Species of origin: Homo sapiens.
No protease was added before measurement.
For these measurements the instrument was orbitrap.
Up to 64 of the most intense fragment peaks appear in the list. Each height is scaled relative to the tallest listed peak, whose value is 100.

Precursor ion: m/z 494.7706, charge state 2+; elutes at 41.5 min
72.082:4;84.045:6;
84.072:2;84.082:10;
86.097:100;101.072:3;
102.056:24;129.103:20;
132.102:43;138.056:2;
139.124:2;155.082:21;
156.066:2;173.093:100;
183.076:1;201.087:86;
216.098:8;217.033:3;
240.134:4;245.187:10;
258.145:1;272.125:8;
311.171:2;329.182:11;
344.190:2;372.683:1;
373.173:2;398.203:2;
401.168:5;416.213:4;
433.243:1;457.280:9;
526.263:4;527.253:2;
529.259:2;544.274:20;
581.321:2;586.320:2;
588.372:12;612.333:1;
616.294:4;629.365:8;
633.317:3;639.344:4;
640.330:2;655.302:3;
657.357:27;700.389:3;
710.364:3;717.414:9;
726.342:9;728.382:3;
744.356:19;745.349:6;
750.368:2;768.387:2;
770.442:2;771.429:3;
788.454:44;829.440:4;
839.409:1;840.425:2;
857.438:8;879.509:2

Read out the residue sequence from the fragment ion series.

The 2+ precursor ion, m/z 494.7706, has neutral mass 987.527 Da.

y series, read from the C-terminus, beginning at water plus a proton (19.018):
y1 132.102: +113.084 = L/I
y2 245.187: +113.085 = L/I
y? 588.372: +343.185 = an unassigned stretch
y? 717.414: +129.042 = E
y? 788.454: +71.040 = A
Gap from the last y ion to MH+: 200.08 = a gap (could be A + E, or C + P, in either order)

b series | from N-terminus | start H+ (1.007):
b2 201.087: +200.080 = a gap (could be A + E, or C + P, in either order)
b3 272.125: +71.038 = A
b4 401.168: +129.043 = E
b5 529.259: +128.091 = K
b6 616.294: +87.035 = S
b7 744.356: +128.062 = Q
b8 857.438: +113.082 = L/I
Last b ion to whole peptide (MH+, less water): 113.09 = L/I

These steps get as far as <200.080>AEKSQLL, leaving the gaps open. Each L may be isoleucine.

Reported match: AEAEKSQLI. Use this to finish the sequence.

200.080: AE, 200.080 by calculation
Whole peptide: calculated 987.524 Da, measured 987.527.

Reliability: 99%
Matched peaks: 84.045 -> immonium E-H2O | 84.082 -> immonium K-NH3 | 86.097 -> immonium L/I | 101.072 -> immonium Q | 102.056 -> immonium E | 132.102 -> y1 | 173.093 -> a2 | 183.076 -> b2-H2O | 201.087 -> b2 | 216.098 -> int(SQ) | 240.134 -> int(EK-H2O) | 245.187 -> y2 | 258.145 -> int(EK) | 272.125 -> b3 | 311.171 -> int(AEK-H2O) | 329.182 -> int(AEK) | 372.683 -> b7++ | 373.173 -> a4 | 401.168 -> b4 | 416.213 -> int(AEKS) | 457.280 -> int(KSQL) | 529.259 -> b5 | 588.372 -> y5 | 616.294 -> b6 | 700.389 -> y6-NH3 | 717.414 -> y6 | 726.342 -> b7-H2O | 744.356 -> b7 | 770.442 -> y7-H2O | 771.429 -> y7-NH3 | 788.454 -> y7 | 829.440 -> a8 | 857.438 -> b8